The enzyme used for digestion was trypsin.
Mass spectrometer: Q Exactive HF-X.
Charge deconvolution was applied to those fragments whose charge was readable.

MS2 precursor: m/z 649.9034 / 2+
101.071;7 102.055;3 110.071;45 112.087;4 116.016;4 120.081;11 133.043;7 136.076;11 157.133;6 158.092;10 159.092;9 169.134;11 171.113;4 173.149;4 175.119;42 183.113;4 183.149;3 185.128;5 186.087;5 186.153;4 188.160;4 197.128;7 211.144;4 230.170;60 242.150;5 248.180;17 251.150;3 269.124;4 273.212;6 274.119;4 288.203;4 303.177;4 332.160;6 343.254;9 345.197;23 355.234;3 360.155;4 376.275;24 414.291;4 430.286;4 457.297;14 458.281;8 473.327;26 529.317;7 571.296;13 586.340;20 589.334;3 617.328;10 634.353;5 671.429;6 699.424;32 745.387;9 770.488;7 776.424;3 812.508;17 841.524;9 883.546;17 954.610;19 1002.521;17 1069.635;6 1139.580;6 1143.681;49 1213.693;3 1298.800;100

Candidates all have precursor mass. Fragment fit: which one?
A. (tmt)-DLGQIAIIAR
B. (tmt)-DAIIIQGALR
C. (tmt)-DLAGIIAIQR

Option C.

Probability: 0.99
Peaks accounted for: 175.119 y1, 303.177 y2, 770.488 y7, 841.524 y8, 954.610 y9, 345.197 b1, 458.281 b2, 529.317 b3, 586.340 b4, 699.424 b5, 812.508 b6, 883.546 b7, 158.092 y1-NH3, 430.286 a2, 671.429 a5, 1298.800 parent, 242.150 LAG internal, 355.234 LAGI internal, 101.071 imm Q, 112.087 imm R-NH3, 230.170 cleaved tag